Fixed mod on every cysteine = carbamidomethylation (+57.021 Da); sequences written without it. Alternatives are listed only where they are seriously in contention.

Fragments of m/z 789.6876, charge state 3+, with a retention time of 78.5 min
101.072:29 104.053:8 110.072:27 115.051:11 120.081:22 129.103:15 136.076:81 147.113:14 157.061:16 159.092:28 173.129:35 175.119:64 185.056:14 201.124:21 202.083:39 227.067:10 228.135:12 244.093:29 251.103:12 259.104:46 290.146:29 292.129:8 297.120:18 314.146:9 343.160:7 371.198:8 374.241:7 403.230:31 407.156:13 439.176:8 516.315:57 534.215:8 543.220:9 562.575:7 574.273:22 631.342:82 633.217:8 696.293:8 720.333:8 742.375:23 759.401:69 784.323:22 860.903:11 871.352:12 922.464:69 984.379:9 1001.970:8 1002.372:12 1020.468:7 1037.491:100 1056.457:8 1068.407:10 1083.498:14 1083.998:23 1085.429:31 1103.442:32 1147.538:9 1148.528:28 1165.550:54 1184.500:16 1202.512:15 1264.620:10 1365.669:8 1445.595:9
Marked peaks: 101.07: immonium Q, 104.05: immonium M, 110.07: immonium H, 136.08: immonium Y, 159.09: immonium W, 173.13: internal-TV-CO, 175.12: y1, 185.06: b2-NH3, 201.12: internal-TV, 202.08: b2, 228.14: internal-VQ, 244.09: internal-QD, 259.10: b3, 290.15: y2, 292.13: internal-YQ, 343.16: internal-VQD, 371.20: y6-H2O++, 403.23: y3, 407.16: internal-QDY, 516.32: y4, 543.22: b10-H2O++, 574.27: y9-H2O++, 631.34: y5, 742.38: y6-NH3, 759.40: y6, 784.32: b7, 860.90: y14++, 871.35: b8, 922.46: y7, 984.38: b9-H2O, 1020.47: y8-NH3, 1037.49: y8, 1083.50: y18++, 1084.00: y18++ iso1, 1085.43: b10-H2O, 1103.44: b10, 1147.54: y9-H2O, 1148.53: y9-NH3, 1165.55: y9, 1184.50: b11-H2O, 1202.51: b11, 1264.62: y10, 1365.67: y11, 1445.60: b13
Shortlist: {"SNGMWAHSMTVQDYQDLIDR": 0.99}
Modified residues: none
Elemental formula: C100H151N29O34S2
Theoretical neutral mass: 2366.0420 Da
Cleavages seen: 16 of 19
Protein: Arginyl-tRNA--protein transferase 1 (ATE1, O95260)
Residues: 34-53
Measured neutral mass: 2366.041 Da
Stretches of unproven order: S1-N2, M4-A6

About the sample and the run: Taxon: Homo sapiens. Digest: trypsin. The technique used to fragment the peptides was HCD.